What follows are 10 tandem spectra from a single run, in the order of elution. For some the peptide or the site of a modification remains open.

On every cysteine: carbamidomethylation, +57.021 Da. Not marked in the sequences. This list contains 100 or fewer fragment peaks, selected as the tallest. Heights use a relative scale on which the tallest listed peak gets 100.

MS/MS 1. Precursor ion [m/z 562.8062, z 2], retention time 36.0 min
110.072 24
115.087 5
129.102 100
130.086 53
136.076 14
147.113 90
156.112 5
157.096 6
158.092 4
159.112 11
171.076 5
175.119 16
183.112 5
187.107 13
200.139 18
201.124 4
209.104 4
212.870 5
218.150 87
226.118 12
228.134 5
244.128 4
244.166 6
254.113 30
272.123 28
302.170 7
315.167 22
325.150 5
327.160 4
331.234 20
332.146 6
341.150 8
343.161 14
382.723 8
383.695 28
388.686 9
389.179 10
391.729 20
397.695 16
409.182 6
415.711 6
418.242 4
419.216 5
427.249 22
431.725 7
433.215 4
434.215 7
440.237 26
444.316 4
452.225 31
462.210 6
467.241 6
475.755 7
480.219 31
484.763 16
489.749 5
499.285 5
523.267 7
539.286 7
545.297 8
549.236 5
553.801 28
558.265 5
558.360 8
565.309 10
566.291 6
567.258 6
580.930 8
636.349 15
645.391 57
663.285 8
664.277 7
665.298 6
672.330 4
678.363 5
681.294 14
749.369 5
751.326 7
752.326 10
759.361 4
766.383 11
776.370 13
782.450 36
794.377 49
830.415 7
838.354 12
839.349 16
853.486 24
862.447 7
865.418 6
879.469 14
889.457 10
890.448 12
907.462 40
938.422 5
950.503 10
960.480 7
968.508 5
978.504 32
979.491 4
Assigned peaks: 147.113 y1 +K, 218.150 y2 +A, 331.234 y3 +L, 444.316 y4 +L, 558.360 y5 +N, 645.391 y6 +S, 782.450 y7 +H, 391.729 y7²⁺, 853.486 y8 +A, 427.249 y8²⁺, 968.508 y9 +D, 484.763 y9²⁺, 157.096 b1 +[Formyl]-K, 272.123 b2 +D, 343.161 b3 +A, 480.219 b4 +H, 567.258 b5 +S, 681.294 b6 +N, 341.150 b6²⁺, 794.377 b7 +L, 397.695 b7²⁺, 907.462 b8 +L, 978.504 b9 +A, 489.749 b9²⁺, 130.086 y1-NH3, 200.139 y2-H2O, 201.124 y2-NH3, 382.723 y7-H2O²⁺, 418.242 y8-H2O²⁺, 950.503 y9-H2O, 475.755 y9-H2O²⁺, 254.113 b2-H2O, 325.150 b3-H2O, 462.210 b4-H2O, 549.236 b5-H2O, 663.285 b6-H2O, 332.146 b6-H2O²⁺, 776.370 b7-H2O, 388.686 b7-H2O²⁺, 389.179 b7-NH3²⁺, 889.457 b8-H2O, 960.480 b9-H2O, 129.102 a1, 244.128 a2, 315.167 a3, 452.225 a4, 766.383 a7, 879.469 a8, 553.801 p-H2O²⁺, 209.104 internal AH, 228.134 internal NL, 110.072 immonium H
Match: [Formyl]-KDAHSNLLAK (good)
Modified residues: formylation on the N-terminus
Elemental formula: C48H81N15O16
Calculated monoisotopic mass: 1123.5986 Da
Cleavages seen: 9 of 9

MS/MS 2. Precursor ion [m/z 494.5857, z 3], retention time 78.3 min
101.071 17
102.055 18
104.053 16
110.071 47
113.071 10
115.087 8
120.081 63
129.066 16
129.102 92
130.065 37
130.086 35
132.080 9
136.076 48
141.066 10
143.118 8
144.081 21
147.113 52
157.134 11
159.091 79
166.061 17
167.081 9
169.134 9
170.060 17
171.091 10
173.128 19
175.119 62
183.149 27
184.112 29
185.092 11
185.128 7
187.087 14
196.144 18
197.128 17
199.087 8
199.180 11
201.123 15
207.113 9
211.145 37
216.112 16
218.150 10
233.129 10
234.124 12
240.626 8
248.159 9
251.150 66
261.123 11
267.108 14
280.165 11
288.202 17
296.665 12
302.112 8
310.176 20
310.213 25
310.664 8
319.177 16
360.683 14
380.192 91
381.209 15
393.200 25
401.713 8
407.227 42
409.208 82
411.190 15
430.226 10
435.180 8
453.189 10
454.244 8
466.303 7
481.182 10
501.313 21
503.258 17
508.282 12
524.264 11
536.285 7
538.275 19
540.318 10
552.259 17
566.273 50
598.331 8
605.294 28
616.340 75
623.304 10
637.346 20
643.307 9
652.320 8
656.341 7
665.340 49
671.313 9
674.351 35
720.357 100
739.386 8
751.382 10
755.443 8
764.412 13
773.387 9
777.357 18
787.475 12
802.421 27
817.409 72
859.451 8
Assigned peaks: 147.113 y1 +K, 310.176 y2 +Y, 407.227 y3 +P, 508.282 y4 +T, 623.304 y5 +S[Formyl], 720.357 y6 +P, 360.683 y6²⁺, 817.409 y7 +P, 409.208 y7²⁺, 251.150 b2 +IH, 380.192 b3 +E, 566.273 b4 +W, 665.340 b5 +V, 859.451 b7 +PP, 430.226 b7²⁺, 129.102 y1-H2O, 130.086 y1-NH3, 605.294 y5-H2O, 538.275 a4, 637.346 a5, 169.134 internal VP-CO, 197.128 internal VP, 233.129 internal PY-CO, 261.123 internal PY, 267.108 internal HE, 411.190 internal PPS[Formyl]T, 435.180 internal HEW-H2O, 453.189 internal HEW, 552.259 internal HEWV, 102.055 immonium E, 110.071 immonium H, 136.076 immonium Y, 159.091 immonium W
Match: IHEWVPPS[Formyl]TPYK (fair); alternatively IHEWVPPST[Formyl]PYK (speculative)

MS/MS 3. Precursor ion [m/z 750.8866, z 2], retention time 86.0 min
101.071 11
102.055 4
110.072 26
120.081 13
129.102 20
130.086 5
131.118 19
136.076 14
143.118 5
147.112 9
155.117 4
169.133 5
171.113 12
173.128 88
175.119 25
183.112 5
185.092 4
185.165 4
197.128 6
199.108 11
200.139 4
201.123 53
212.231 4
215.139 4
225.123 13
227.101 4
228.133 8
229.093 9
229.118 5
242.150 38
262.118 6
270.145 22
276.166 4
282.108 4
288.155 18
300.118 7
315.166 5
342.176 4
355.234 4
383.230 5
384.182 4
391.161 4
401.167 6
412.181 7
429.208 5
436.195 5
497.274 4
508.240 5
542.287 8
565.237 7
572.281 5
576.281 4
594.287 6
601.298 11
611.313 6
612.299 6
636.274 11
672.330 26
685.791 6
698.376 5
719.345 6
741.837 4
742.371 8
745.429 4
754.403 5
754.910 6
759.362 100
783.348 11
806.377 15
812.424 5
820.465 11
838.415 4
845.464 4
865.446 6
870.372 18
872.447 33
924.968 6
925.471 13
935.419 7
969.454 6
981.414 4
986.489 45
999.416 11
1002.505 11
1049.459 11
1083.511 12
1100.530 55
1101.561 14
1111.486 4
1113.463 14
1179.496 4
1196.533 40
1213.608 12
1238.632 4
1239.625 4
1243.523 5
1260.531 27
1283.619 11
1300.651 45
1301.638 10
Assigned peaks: 175.119 y1 +R, 276.166 y2 +T, 601.298 y5 +D[Dehydrated]EV, 672.330 y6 +A, 759.362 y7 +S, 872.447 y8 +L, 986.489 y9 +N, 1100.530 y10 +N, 1213.608 y11 +L, 1300.651 y12 +S, 201.123 b2 +TV, 288.155 b3 +S, 969.454 y9-NH3, 1083.511 y10-NH3, 1283.619 y12-NH3, 183.112 b2-H2O, 270.145 b3-H2O, 383.230 b4-H2O, 497.274 b5-H2O, 611.313 b6-H2O, 612.299 b6-NH3, 173.128 a2, 742.371 p-NH3²⁺, 200.139 internal LN-CO, 228.133 internal LN, 229.093 internal NN, 229.118 internal EV, 315.166 internal SLN, 342.176 internal LNN, 429.208 internal SLNN, 102.055 immonium E
Match: TVSLNNLSAD[Dehydrated]EVTR (fair); alternatively TVSLNNLSADE[Dehydrated]VTR (speculative)

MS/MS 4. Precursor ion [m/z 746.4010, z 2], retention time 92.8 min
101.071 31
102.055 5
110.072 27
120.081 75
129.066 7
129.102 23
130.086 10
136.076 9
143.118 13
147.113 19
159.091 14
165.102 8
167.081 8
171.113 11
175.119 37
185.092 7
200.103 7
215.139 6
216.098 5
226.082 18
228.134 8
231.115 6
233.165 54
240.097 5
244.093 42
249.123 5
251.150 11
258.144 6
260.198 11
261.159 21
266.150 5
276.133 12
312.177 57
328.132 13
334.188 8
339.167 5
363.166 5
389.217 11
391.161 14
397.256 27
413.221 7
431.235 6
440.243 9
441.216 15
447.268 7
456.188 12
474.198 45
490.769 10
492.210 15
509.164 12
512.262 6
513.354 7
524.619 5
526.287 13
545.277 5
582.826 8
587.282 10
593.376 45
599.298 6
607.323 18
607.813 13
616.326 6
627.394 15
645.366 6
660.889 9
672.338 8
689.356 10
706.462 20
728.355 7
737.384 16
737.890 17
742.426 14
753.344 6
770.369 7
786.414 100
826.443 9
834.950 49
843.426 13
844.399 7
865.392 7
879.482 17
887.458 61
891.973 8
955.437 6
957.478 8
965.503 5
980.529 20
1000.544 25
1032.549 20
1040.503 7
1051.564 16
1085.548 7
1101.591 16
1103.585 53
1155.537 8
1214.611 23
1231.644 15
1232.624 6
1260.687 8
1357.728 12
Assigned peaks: 147.113 y1 +K, 260.198 y2 +L, 397.256 y3 +H, 593.376 y5 +PV, 706.462 y6 +L, 1032.549 y9 +DND[Dehydrated], 1103.585 y10 +A, 1231.644 y11 +Q, 616.326 y11²⁺, 261.159 b2 +LF, 389.217 b3 +Q, 129.102 y1-H2O, 130.086 y1-NH3, 607.323 y11-H2O²⁺, 233.165 a2, 737.890 p-NH3²⁺, 334.188 internal PVH, 447.268 internal LPVH, 101.071 immonium Q, 110.072 immonium H, 120.081 immonium F
Match: LFQADND[Dehydrated]LPVHLK (tentative); alternatively LFQAD[Dehydrated]NDLPVHLK (tentative)

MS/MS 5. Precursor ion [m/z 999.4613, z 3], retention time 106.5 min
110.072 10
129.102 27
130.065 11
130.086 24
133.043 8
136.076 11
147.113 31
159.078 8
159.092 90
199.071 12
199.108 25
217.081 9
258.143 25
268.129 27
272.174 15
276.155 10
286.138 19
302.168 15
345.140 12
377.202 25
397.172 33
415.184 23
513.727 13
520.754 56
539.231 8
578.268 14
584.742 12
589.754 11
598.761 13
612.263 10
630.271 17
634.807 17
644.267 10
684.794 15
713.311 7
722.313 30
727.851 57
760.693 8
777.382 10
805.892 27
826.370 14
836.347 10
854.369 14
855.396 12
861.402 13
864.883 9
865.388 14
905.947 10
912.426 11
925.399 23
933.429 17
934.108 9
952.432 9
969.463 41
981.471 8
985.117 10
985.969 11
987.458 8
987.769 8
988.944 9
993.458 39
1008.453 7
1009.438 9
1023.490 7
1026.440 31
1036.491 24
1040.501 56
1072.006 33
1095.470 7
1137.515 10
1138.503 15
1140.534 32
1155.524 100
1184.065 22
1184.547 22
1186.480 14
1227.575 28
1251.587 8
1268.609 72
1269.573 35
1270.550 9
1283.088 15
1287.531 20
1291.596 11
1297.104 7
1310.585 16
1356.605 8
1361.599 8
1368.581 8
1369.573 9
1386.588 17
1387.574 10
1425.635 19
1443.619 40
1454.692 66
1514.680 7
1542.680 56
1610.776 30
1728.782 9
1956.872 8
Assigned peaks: 147.113 y1 +K, 276.155 y2 +E, 377.202 y3 +T, 969.463 y8, 1040.501 y9 +A, 520.754 y9²⁺, 1155.524 y10 +D, 578.268 y10²⁺, 1268.609 y11 +I, 634.807 y11²⁺, 1454.692 y12 +W, 727.851 y12²⁺, 777.382 y13²⁺ +V, 1610.776 y14 +G, 805.892 y14²⁺, 905.947 y16²⁺ +TV, 985.969 y17²⁺ +C, 1036.491 y18²⁺ +T, 1072.006 y19²⁺ +A, 1140.534 y20²⁺ +H, 1184.065 y21²⁺ +S, 1227.575 y22²⁺ +S, 1291.596 y23²⁺ +Q, 933.429 y25³⁺ +SE, 199.108 b2 +[Formyl]-VA, 286.138 b3 +S, 415.184 b4 +E, 630.271 b6 +QS, 854.369 b8 +SH, 925.399 b9 +A, 1026.440 b10 +T, 513.727 b10²⁺, 1186.480 b11 +C, 1287.531 b12 +T, 644.267 b12²⁺, 1386.588 b13 +V, 1443.619 b14 +G, 722.313 b14²⁺, 1542.680 b15 +V, 1728.782 b16 +W, 864.883 b16²⁺, 1956.872 b18 +ID, 1310.585 b24²⁺, 1425.635 b26²⁺ +TE, 129.102 y1-H2O, 130.086 y1-NH3, 952.432 y8-NH3, 1137.515 y10-H2O, 1138.503 y10-NH3, 1251.587 y11-NH3, 1283.088 y23-NH3²⁺, 268.129 b3-H2O, 397.172 b4-H2O, 612.263 b6-H2O, 836.347 b8-H2O, 584.742 b11-H2O²⁺, 1368.581 b13-H2O, 1369.573 b13-NH3, 684.794 b13-H2O²⁺, 713.311 b14-H2O²⁺, 258.143 a3, 826.370 a8, 1514.680 a15, 993.458 p-H2O³⁺, 159.078 internal AS, 199.071 internal SE-H2O, 217.081 internal SE, 345.140 internal SEQ, 110.072 immonium H, 133.043 immonium C(cam), 136.076 immonium Y, 159.092 immonium W, 865.388 b16²⁺+i
Match: [Formyl]-VASEQSSHATCTVGVWIDAGSRYETEK (speculative); alternatively VAS[Formyl]EQSSHATCTVGVWIDAGSRYETEK (speculative)

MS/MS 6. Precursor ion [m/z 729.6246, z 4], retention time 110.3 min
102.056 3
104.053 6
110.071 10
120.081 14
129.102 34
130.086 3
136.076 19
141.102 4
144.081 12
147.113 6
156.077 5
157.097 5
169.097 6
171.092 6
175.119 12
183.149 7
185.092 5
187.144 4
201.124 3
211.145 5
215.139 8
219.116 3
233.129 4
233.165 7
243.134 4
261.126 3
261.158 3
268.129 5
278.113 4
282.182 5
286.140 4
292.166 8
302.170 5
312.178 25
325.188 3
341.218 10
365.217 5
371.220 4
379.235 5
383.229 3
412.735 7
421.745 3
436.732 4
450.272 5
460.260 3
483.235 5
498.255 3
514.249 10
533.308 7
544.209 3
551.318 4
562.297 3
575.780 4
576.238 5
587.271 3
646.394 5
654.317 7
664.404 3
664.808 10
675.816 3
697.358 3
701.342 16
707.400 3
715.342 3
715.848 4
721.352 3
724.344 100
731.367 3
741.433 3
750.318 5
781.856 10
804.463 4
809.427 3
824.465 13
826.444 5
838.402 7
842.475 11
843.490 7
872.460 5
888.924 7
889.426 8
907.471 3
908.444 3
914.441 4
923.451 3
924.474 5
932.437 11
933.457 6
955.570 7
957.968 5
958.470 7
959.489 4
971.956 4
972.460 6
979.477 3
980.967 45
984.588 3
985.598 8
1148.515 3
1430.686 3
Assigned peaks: 175.119 y1 +R, 872.460 y7, 436.732 y7²⁺, 575.780 y9²⁺ +YD, 675.816 y11²⁺ +AE, 724.344 y12²⁺ +P, 483.235 y12³⁺, 781.856 y13²⁺ +D, 838.402 y14²⁺ +L, 888.924 y15²⁺ +T, 932.437 y16²⁺ +S, 980.967 y17²⁺ +P, 654.317 y17³⁺, 292.166 b2 +YK, 460.260 b4 +PA, 741.433 b7 +PLA, 371.220 b7²⁺, 842.475 b8 +T, 421.745 b8²⁺, 955.570 b9 +L, 715.342 y12-H2O²⁺, 923.451 y16-H2O²⁺, 971.956 y17-H2O²⁺, 972.460 y17-NH3²⁺, 824.465 b8-H2O, 412.735 b8-H2O²⁺, 141.102 internal PA-CO, 157.097 internal PS-CO, 169.097 internal PA, 183.149 internal PL-CO, 185.092 internal PS, 187.144 internal TL-CO, 211.145 internal PL, 215.139 internal TL, 268.129 internal PST-H2O, 282.182 internal APL, 286.140 internal PST, 302.170 internal STL, 379.235 internal PAPL, 383.229 internal PLAT, 450.272 internal PAPLA, 514.249 internal PSTLD, 551.318 internal PAPLAT, 102.056 immonium E, 136.076 immonium Y, 715.848 y12-H2O²⁺+i, 889.426 y15²⁺+i
Match: YKPAPLATLPSTLDPAEYDVS[Formyl]PETRR (fair); alternatively YKPAPLATLPSTLDPAEYDVSPET[Formyl]RR (speculative)

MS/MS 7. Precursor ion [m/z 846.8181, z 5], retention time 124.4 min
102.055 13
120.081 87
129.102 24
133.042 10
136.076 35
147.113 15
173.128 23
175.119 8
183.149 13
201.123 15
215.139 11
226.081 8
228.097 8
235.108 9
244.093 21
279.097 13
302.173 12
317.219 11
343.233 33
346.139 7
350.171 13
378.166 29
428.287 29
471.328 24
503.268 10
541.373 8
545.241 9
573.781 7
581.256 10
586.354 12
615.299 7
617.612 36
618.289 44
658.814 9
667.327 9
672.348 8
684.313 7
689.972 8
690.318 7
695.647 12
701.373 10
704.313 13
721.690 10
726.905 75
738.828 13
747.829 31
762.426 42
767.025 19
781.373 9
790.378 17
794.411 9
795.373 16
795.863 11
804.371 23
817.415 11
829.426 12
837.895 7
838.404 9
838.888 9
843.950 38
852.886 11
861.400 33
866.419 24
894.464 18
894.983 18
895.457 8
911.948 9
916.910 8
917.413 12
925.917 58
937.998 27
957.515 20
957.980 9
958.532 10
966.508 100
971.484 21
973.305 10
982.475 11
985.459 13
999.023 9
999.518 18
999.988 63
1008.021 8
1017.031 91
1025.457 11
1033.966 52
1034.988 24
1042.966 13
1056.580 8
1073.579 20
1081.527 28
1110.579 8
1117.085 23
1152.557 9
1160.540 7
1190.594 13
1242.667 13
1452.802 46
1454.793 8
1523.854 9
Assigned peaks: 147.113 y1 +K, 343.233 y3 +PV, 471.328 y4 +K, 586.354 y5 +D, 701.373 y6 +D, 1242.667 y11, 1452.802 y13 +PI, 726.905 y13²⁺, 1523.854 y14 +A, 762.426 y14²⁺, 843.950 y15²⁺ +Y, 894.464 y16²⁺ +T, 937.998 y17²⁺ +S, 966.508 y18²⁺ +G, 1017.031 y19²⁺ +T, 1073.579 y20²⁺ +I, 1117.085 y21²⁺ +S, 817.415 y37⁵⁺, 618.289 b5, 573.781 b10²⁺, 704.313 b12²⁺ +TC, 747.829 b13²⁺ +S, 804.371 b14²⁺ +L, 861.400 b15²⁺ +N, 925.917 b16²⁺ +E, 1042.966 b18²⁺ +FS, 129.102 y1-H2O, 957.515 y18-H2O²⁺, 957.980 y18-NH3²⁺, 1008.021 y19-H2O²⁺, 503.268 b4-H2O, 615.299 b11-H2O²⁺, 738.828 b13-H2O²⁺, 795.373 b14-H2O²⁺, 795.863 b14-NH3²⁺, 852.886 b15-NH3²⁺, 916.910 b16-H2O²⁺, 917.413 b16-NH3²⁺, 1033.966 b18-H2O²⁺, 173.128 internal SL-CO, 201.123 internal SL, 215.139 internal IT, 226.081 internal NE-H2O, 235.108 internal FS, 244.093 internal NE, 302.173 internal SIT, 102.055 immonium E, 120.081 immonium F, 133.042 immonium C(cam), 136.076 immonium Y
Match: M[Oxidation]FILD[Dehydrated]KVEGDTCSLNEFSITGSTYAPIGEVQKDDKPVK (tentative); alternatively M[Oxidation]FILDKVEGD[Dehydrated]TCSLNEFSITGSTYAPIGEVQKDDKPVK (speculative)

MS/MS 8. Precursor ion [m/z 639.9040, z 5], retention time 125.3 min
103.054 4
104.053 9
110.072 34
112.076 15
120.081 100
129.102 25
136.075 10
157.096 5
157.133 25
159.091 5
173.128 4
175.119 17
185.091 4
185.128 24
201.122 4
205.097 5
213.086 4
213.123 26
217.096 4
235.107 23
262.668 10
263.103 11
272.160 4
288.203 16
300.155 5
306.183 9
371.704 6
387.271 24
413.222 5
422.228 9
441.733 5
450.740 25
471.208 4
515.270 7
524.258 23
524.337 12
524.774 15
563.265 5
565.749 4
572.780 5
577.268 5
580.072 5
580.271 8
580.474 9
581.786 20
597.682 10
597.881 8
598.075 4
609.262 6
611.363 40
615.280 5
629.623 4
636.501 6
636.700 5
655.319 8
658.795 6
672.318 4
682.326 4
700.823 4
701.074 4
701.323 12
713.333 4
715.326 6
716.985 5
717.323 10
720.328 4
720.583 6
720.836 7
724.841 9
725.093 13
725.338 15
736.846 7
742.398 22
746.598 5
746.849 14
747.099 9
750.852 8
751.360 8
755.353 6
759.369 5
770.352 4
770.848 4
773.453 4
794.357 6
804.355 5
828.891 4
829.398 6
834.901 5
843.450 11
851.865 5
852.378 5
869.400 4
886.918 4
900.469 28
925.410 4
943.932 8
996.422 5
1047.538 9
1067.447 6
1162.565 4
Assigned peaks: 175.119 y1 +R, 288.203 y2 +I, 387.271 y3 +V, 524.337 y4 +H, 262.668 y4²⁺, 611.363 y5 +S, 306.183 y5²⁺, 742.398 y6 +M, 371.704 y6²⁺, 843.450 y7 +T, 422.228 y7²⁺, 900.469 y8 +G, 450.740 y8²⁺, 1047.538 y9 +F, 1162.565 y10 +D, 581.786 y10²⁺, 655.319 y11²⁺ +F, 770.352 y13²⁺ +DD, 580.072 y24⁵⁺, 213.123 b2 +[Formyl]-AI, 300.155 b3 +S, 755.353 b7, 869.400 b8 +N, 577.268 b10²⁺ +FH, 715.326 b12²⁺ +FE, 943.932 b16²⁺, 629.623 b16³⁺, 716.985 b18³⁺ +FD, 413.222 y7-H2O²⁺, 441.733 y8-H2O²⁺, 515.270 y9-H2O²⁺, 572.780 y10-H2O²⁺, 852.378 b8-NH3, 185.128 a2, 272.160 a3, 636.501 p-NH3⁵⁺, 157.096 internal SP-CO, 173.128 internal IS-CO, 185.091 internal SP, 201.122 internal IS, 205.097 internal FG, 213.086 internal PD, 235.107 internal DF-CO, 263.103 internal DF, 717.323 internal PDKDNF, 104.053 immonium M, 110.072 immonium H, 120.081 immonium F, 580.271 y24⁵⁺+i, 580.474 y24⁵⁺+2i, 636.700 p-NH3⁵⁺+i, 770.848 y13²⁺+i
Match: [Formyl]-AISPDKDNFHFEVKDDFDFGTMSHVIR (fair); alternatively AIS[Formyl]PDKDNFHFEVKDDFDFGTMSHVIR (speculative)

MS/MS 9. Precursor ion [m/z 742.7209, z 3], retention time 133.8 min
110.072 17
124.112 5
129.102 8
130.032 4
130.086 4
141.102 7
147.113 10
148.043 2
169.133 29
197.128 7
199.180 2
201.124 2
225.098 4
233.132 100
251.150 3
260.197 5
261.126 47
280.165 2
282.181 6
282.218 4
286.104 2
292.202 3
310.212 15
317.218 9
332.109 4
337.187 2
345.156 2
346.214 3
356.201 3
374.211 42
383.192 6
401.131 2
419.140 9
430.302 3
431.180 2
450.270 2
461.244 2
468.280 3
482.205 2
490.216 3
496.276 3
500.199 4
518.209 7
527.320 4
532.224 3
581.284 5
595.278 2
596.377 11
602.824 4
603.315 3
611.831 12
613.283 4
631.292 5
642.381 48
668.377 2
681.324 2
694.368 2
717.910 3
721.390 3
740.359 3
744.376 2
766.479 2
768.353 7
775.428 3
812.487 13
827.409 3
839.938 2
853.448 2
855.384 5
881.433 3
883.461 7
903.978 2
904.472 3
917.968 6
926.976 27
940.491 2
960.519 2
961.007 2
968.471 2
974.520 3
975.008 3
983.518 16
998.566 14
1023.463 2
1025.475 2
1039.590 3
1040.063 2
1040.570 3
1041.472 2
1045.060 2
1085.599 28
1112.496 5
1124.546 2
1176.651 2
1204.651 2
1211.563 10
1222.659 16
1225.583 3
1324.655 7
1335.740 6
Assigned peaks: 147.113 y1 +K, 260.197 y2 +L, 317.218 y3 +G, 430.302 y4 +L, 642.381 y6 +PS[Formyl], 812.487 y8 +AV, 998.566 y9 +W, 1085.599 y10 +S, 1222.659 y11 +H, 611.831 y11²⁺, 1335.740 y12 +L, 668.377 y12²⁺, 717.910 y13²⁺ +V, 775.428 y14²⁺ +D, 839.938 y15²⁺ +E, 883.461 y16²⁺ +S, 926.976 y17²⁺ +S, 983.518 y18²⁺ +I, 1040.063 y19²⁺ +L, 261.126 b2 +M[Oxidation]L, 374.211 b3 +I, 461.244 b4 +S, 129.102 y1-H2O, 130.086 y1-NH3, 527.320 y5-H2O, 1204.651 y11-H2O, 602.824 y11-H2O²⁺, 603.315 y11-NH3²⁺, 917.968 y17-H2O²⁺, 974.520 y18-H2O²⁺, 975.008 y18-NH3²⁺, 197.128 b2-CH4SO, 310.212 b3-CH4SO, 356.201 b3-H2O, 827.409 b8-CH4SO, 233.132 a2, 346.214 a3, 721.390 p-CH4SO³⁺, 201.124 internal IS, 225.098 internal HS, 251.150 internal LH, 332.109 internal SED, 345.156 internal SWA, 383.192 internal AVPS[Formyl], 419.140 internal SSED, 431.180 internal SEDV, 496.276 internal PS[Formyl]LGL, 110.072 immonium H, 1040.570 y19²⁺+i
Match: M[Oxidation]LISSEDVLHSWAVPS[Formyl]LGLK (good)
Modified residues: oxidation on M1 and formylation on S16
Elemental formula: C100H160N24O31S
Calculated monoisotopic mass: 2225.1402 Da
Cleavages seen: 17 of 19

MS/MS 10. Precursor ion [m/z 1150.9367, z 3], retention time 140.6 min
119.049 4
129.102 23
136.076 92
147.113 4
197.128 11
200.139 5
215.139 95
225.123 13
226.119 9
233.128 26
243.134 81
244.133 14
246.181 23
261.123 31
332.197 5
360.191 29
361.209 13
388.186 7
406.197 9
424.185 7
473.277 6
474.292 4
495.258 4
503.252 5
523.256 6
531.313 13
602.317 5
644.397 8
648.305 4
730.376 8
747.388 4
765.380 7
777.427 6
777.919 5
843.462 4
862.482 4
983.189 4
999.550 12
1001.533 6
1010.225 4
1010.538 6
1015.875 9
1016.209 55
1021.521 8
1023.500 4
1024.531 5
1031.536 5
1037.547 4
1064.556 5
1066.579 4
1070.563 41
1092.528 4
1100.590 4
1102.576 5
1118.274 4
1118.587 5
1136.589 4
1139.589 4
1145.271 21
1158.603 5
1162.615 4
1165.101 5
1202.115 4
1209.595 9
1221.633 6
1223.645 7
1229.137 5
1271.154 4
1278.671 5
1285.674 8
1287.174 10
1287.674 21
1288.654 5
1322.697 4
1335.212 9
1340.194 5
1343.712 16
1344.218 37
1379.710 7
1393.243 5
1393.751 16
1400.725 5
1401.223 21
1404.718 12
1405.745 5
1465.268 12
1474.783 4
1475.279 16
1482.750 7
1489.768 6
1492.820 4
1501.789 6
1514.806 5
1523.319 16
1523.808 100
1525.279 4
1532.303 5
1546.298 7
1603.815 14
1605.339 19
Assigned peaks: 246.181 y2 +KV, 361.209 y3 +D, 474.292 y4 +L, 531.313 y5 +G, 644.397 y6 +L, 1021.521 y9 +PE[Cation:Na]E, 1209.595 y11 +ST, 1379.710 y13 +GI, 1287.174 y23²⁺, 1343.712 y24²⁺ +I, 1393.243 y25²⁺ +V, 1474.783 y26²⁺ +Y, 1523.319 y27²⁺ +P, 1015.875 y27³⁺, 243.134 b2 +EI, 406.197 b3 +Y, 503.252 b4 +P, 765.380 b6 +YV, 1501.789 b12, 1603.815 y15-H2O, 1278.671 y23-NH3²⁺, 1335.212 y24-NH3²⁺, 1514.806 y27-NH3²⁺, 225.123 b2-H2O, 388.186 b3-H2O, 648.305 b5-H2O, 215.139 a2, 1145.271 p-NH3³⁺, 233.128 internal YP-CO, 261.123 internal YP, 360.191 internal PYV, 424.185 internal YPY, 473.277 internal PYVI, 523.256 internal YPYV, 730.376 internal PYVIQE, 136.076 immonium Y, 1287.674 y23²⁺+i, 1344.218 y24²⁺+i
Match: EIYPYVIQELRPTLNELGISTPEELGLDKV with a sodium ion in place of a proton (+21.982 Da); the site is not settled (good)

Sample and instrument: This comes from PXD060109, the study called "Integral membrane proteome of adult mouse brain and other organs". The origin of the sample is Mus musculus. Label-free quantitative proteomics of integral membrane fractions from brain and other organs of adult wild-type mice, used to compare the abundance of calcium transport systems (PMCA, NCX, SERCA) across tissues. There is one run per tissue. Enzymatic digestion was performed using trypsin.